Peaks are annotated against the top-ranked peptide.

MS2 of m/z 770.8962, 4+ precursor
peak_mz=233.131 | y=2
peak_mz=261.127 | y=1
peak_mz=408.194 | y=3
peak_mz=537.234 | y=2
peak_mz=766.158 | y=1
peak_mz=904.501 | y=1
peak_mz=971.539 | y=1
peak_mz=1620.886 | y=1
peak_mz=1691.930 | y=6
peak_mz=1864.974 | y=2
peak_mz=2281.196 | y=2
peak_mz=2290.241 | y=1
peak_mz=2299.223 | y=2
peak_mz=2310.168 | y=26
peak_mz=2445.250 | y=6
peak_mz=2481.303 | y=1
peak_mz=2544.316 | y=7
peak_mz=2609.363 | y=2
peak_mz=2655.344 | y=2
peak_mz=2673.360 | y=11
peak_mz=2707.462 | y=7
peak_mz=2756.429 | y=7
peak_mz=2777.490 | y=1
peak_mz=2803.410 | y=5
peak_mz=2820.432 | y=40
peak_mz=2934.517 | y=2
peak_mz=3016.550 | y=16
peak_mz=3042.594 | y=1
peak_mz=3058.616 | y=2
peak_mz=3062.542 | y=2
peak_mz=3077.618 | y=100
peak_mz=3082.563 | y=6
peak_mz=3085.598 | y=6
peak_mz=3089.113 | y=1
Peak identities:
1620.886: y15
1691.930: y16
971.539: y18++
2445.250: y22
2544.316: y23
2673.360: y24
2820.432: y25
261.127: b2
408.194: b3
537.234: b4
2281.196: y21-NH3
2609.363: y24-CH4SO
2655.344: y24-H2O
2756.429: y25-CH4SO
2803.410: y25-NH3
233.131: a2
What it could be:
* M(ox)IFEVM(ox)QNNHIASVTLYGPPRPGAHLR (confidence 90%)
Monoisotopic mass: 3079.5484 Da
Bond coverage: 7 of 26
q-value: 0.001
Species: Mus musculus
Measured neutral mass: 3079.556 Da

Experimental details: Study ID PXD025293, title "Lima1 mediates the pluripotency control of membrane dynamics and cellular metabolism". organism=Mus musculus. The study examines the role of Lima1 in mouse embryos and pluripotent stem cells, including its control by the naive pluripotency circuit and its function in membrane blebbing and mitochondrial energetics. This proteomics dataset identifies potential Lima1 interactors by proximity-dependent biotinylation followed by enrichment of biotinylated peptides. Experimental condition: treatment: proximity-dependent biotinylation of Lima1 interactors; extract: anti-biotin antibody enrichment of biotinylated peptides. Digestion enzyme: trypsin. Spectra were acquired on timsTOF Pro. Fragment m/z values are singly charged equivalents where a charge could be assigned, and as recorded otherwise.